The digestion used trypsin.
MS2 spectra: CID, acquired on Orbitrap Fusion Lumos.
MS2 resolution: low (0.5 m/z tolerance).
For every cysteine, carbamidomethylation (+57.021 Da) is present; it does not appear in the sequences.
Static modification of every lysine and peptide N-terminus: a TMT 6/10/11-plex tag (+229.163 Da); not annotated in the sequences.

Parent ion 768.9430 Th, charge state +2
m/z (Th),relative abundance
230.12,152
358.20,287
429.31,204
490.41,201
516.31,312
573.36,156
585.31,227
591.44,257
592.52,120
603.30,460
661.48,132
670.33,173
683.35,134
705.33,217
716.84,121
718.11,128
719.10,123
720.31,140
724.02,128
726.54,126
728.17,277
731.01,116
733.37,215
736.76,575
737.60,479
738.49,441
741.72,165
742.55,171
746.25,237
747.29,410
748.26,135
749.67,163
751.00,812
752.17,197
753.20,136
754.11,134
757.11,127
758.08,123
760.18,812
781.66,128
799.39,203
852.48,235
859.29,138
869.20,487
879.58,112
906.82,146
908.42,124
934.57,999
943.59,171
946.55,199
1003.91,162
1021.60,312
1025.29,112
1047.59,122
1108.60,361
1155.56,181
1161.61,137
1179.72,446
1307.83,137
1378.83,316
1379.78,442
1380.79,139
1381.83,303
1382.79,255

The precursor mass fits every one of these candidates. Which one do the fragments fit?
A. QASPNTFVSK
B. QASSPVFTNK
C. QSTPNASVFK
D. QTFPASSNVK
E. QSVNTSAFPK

B, i.e. QASSPVFTNK. The number of matched b and y ions is 7 for A, 15 for B, 4 for C, 3 for D and 4 for E.

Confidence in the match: 0.99
Explained peaks: y6 (934.57) | parent-H2O++ (760.18) | b4 (603.30) | y9 (1179.72) | y4 (738.49) | y8 (1108.60) | b3 (516.31) | y7 (1021.60) | b1 (358.20) | y3 (591.44) | b4-H2O (585.31) | b2 (429.31) | b6 (799.39) | y2 (490.41) | b7 (946.55) | y3-H2O (573.36) | b9 (1161.61) | b5-NH3 (683.35) | b8 (1047.59) | y3 isotope (592.52)